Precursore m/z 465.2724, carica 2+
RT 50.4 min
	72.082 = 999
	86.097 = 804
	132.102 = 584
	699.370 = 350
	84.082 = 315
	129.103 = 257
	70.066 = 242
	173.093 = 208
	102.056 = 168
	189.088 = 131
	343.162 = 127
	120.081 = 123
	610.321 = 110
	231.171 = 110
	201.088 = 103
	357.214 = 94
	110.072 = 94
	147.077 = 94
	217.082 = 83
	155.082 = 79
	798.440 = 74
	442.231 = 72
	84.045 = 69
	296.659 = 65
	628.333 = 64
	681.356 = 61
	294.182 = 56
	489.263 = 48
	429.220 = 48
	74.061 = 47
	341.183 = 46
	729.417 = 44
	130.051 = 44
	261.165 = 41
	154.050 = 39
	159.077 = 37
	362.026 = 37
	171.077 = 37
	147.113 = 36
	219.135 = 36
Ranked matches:
  KEVPSSAVL, 95%
PTMs: none
Molecular formula: C41H72N10O14
Matched intensity: 71%
Bond coverage: 4 of 8
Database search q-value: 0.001
Precursor neutral mass: 928.530 Da
Residues the ladder does not order: K1-V3, P4-S6
Assigned peaks:
	72.082 = 999 imm. V
	86.097 = 804 imm. L/I
	132.102 = 584 y1
	699.370 = 350 b7
	84.082 = 315 imm. K-NH3
	129.103 = 257 none
	70.066 = 242 imm. P
	173.093 = 208 none
	102.056 = 168 imm. E
	189.088 = 131 none
	343.162 = 127 int(PSSA)
	120.081 = 123 none
	610.321 = 110 b6-H2O
	231.171 = 110 y2
	201.088 = 103 none
	357.214 = 94 b3
	110.072 = 94 none
	147.077 = 94 none
	217.082 = 83 none
	155.082 = 79 none
	798.440 = 74 b8
	442.231 = 72 int(PSSAV)
	84.045 = 69 imm. E-H2O
	296.659 = 65 none
	628.333 = 64 b6
	681.356 = 61 b7-H2O
	294.182 = 56 none
	489.263 = 48 none
	429.220 = 48 none
	74.061 = 47 none
	341.183 = 46 b7-H2O(2+)
	729.417 = 44 none
	130.051 = 44 none
	261.165 = 41 none
	154.050 = 39 none
	159.077 = 37 int(SA)
	362.026 = 37 none
	171.077 = 37 none
	147.113 = 36 none
	219.135 = 36 none

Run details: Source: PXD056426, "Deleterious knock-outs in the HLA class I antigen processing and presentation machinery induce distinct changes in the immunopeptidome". The sample under study is from Homo sapiens. HLA-I complexes immunoprecipitated with cross-linked W6/32 antibody from 10^8 cells, C18 desalting, iRT spike-in; Easy-nLC 1200 with 450 mm C18 column, 120 min gradient, Q Exactive HF-X, DDA Top20 and DIA. Sample details: strain: HAP1; material: cultured cells; extract: HLA class I immunopeptides (W6/32 immunoprecipitation). No protease digestion was performed before the peptides were measured. MS/MS fragmentation: HCD.